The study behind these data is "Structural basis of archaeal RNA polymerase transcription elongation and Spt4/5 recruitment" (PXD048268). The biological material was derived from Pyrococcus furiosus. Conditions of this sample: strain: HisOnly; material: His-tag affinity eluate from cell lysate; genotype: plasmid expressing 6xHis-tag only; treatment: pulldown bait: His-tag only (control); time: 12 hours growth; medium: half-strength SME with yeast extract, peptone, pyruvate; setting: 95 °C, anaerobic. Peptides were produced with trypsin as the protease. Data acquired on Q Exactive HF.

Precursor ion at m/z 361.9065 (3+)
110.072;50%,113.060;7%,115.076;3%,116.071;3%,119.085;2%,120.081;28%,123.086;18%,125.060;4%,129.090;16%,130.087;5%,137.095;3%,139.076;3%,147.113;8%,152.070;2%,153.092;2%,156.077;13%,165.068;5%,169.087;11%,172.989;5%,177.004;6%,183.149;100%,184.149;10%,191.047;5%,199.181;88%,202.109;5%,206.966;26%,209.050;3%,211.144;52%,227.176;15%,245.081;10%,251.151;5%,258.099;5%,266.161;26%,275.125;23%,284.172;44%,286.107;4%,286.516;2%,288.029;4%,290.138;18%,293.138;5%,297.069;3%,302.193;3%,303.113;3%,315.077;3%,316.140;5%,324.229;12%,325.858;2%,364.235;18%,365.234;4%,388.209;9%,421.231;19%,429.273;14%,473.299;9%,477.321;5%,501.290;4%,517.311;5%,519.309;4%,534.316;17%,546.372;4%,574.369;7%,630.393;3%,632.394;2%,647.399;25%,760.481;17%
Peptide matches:
- ILPLILHHK (very high, 99%)
PTMs: none
Elemental formula: C53H90N14O10
Precursor error: +1.1 ppm
Matched intensity: 46%
Bond coverage: 7 of 8
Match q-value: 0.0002
Precursor neutral mass: 1082.698 Da
Order not fixed by the main ion series: none
Labelled peaks:
| m/z | ion |
|---|---|
| 110.072 | imm H |
| 130.087 | y1-NH3 |
| 147.113 | y1 |
| 199.181 | a2 |
| 227.176 | b2 |
| 266.161 | y2-H2O |
| 284.172 | y2 |
| 286.516 | y7^3 |
| 324.229 | b3 |
| 364.235 | internal ILH |
| 388.209 | internal LHH |
| 421.231 | y3 |
| 429.273 | y7^2 |
| 477.321 | internal LILH |
| 501.290 | internal ILHH |
| 534.316 | y4 |
| 574.369 | internal PLILH |
| 647.399 | y5 |
| 760.481 | y6 |